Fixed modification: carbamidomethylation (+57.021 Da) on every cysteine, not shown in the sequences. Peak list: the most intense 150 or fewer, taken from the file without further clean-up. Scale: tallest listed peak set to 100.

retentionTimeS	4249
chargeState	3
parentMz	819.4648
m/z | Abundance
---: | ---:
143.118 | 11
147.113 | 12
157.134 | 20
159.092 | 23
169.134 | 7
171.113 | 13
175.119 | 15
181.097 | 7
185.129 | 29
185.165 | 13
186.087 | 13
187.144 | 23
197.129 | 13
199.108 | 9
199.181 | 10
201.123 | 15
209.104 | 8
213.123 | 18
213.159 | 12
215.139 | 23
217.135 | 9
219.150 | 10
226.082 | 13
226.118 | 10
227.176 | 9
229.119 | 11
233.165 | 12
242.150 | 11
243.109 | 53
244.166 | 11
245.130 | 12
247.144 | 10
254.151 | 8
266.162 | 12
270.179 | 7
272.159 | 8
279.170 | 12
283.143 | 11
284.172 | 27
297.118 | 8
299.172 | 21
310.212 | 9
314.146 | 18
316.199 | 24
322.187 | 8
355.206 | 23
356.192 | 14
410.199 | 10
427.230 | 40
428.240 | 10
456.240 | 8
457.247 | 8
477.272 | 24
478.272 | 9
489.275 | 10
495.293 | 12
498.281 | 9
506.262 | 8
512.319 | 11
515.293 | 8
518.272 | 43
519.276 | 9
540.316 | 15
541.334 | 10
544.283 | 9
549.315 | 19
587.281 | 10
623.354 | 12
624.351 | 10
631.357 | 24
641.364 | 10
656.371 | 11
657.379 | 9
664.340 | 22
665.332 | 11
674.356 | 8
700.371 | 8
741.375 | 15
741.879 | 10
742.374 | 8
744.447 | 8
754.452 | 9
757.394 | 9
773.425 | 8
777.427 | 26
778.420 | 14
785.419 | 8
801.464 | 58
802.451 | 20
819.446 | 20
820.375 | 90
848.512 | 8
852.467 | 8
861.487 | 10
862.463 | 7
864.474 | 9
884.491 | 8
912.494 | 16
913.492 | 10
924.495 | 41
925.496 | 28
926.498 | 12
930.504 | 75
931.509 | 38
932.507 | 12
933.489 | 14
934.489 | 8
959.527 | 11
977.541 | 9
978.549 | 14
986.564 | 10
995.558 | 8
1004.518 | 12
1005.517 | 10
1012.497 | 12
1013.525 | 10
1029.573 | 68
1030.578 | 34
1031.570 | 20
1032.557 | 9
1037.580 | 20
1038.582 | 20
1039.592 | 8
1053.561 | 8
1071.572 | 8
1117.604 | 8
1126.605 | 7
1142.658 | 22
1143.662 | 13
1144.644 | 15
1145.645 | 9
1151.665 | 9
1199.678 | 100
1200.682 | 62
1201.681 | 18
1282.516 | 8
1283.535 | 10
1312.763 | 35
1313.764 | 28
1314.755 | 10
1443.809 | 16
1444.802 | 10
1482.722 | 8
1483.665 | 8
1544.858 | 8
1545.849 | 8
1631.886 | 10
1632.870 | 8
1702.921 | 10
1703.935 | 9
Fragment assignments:
  1199.68 y11+
  930.50 y8+
  1029.57 y9+
  1200.68 y11+ 13C
  801.46 y7+
  243.11 int. NQ
  518.27 y4+
  427.23 b4+
  931.51 y8+ 13C
  1312.76 y12+
  1030.58 y9+ 13C
  185.13 b2+
  1313.76 y12+ 13C
  284.17 y2+
  631.36 y5+
  215.14 int. IT
  187.14 int. IT-CO
  355.21 y3+
  1142.66 y10+
  299.17 b3+
  157.13 a2+
  314.15 int. ANQ
  1201.68 y11+ 13C2
  1443.81 y13+
  912.49 y8-H2O+
  201.12 int. VE-CO
  540.32 b5+
  356.19 int. NQI
  186.09 int. AN
  171.11 int. LG
  1143.66 y10+ 13C
  185.17 int. LV-CO
  197.13 int. IT-H2O
  932.51 y8+ 13C2
  213.16 int. LV
  623.35 b6-H2O+
  245.13 int. ML
  147.11 y1+
  266.16 y2-H2O+
  512.32 a5+
  242.15 int. QI
  229.12 int. VE
  143.12 int. LG-CO
  913.49 y8-H2O+ 13C
  641.36 b6+
  410.20 b4-NH3+
  1702.92 y16+
  199.18 int. LI-CO
  1631.89 y15+
  1444.80 y13+ 13C
  227.18 int. LI
  754.45 b7+
  519.28 y4+ 13C
  1703.94 y16+ 13C
  744.45 y6+
  254.15 int. IAS-H2O
  272.16 int. IAS
  1544.86 y14+
  995.56 b10-H2O+
  209.10 int. AH
  515.29 y9++
  1545.85 y14+ 13C
  270.18 int. GLV
Best match: LANQITIASTMLGLVEGLIYAHK
P(correct): 0.99
Other contenders: none
Modifications: none
Precursor mass error: +8.8 ppm
Share of listed intensity explained: 54%
Cleavages seen: 21 of 22
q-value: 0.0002
Protein match: Probable 3-hydroxyisobutyrate dehydrogenase-like 1, mitochondrial (At4g29120, Q9SZE1)
Location: 208-230
Taxon: Arabidopsis thaliana
Measured neutral mass: 2455.373 Da
Order not shown by the fragments: L1-A2

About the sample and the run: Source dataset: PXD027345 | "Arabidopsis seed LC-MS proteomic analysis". Sampled organism(s): Arabidopsis thaliana. Freeze-dried seeds extracted in Tris/sucrose/KCl/MgCl2 buffer with cycloheximide and chloramphenicol; chloroform/methanol precipitation; tryptic digest; Oasis HLB SPE cleanup; nanoAcquity 2-D UPLC coupled to Q Exactive HF. Sample conditions: strain: Columbia-0; material: germinating seeds; genotype: wild type; extract: total protein, chloroform/methanol precipitation, tryptic digest. Proteolysis: trypsin. Instrument used: Q Exactive HF. Fragmentation used: HCD.